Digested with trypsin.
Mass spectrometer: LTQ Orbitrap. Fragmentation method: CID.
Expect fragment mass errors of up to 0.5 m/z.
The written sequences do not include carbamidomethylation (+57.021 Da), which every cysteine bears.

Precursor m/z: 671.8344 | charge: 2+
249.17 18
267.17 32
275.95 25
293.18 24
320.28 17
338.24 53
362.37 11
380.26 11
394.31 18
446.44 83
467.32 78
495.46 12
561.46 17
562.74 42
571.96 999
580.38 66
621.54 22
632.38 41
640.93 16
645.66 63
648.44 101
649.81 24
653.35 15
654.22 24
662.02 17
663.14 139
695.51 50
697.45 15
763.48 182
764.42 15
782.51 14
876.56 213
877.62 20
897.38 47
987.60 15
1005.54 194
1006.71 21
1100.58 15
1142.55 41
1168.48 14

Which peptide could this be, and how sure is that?
TVHEIDSDSALR [confident]

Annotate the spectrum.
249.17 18 unknown
267.17 32 unknown
275.95 25 unknown
293.18 24 unknown
320.28 17 b3-H2O
338.24 53 b3
362.37 11 unknown
380.26 11 unknown
394.31 18 unknown
446.44 83 y4
467.32 78 b4
495.46 12 unknown
561.46 17 unknown
562.74 42 unknown
571.96 999 y10^2+
580.38 66 b5
621.54 22 y11^2+
632.38 41 unknown
640.93 16 unknown
645.66 63 unknown
648.44 101 y6
649.81 24 unknown
653.35 15 unknown
654.22 24 unknown
662.02 17 unknown
663.14 139 precursor-H2O^2+
695.51 50 b6
697.45 15 unknown
763.48 182 y7
764.42 15 unknown
782.51 14 b7
876.56 213 y8
877.62 20 y8 isotope
897.38 47 b8
987.60 15 y9-H2O
1005.54 194 y9
1006.71 21 y9 isotope
1100.58 15 unknown
1142.55 41 y10
1168.48 14 unknown

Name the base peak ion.
Assignment for m/z 571.96: y10^2+, i.e. the last 10 residues (HEIDSDSALR), charge 2+.

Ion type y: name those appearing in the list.
y4, y6, y7, y8, y9, y10 and y11.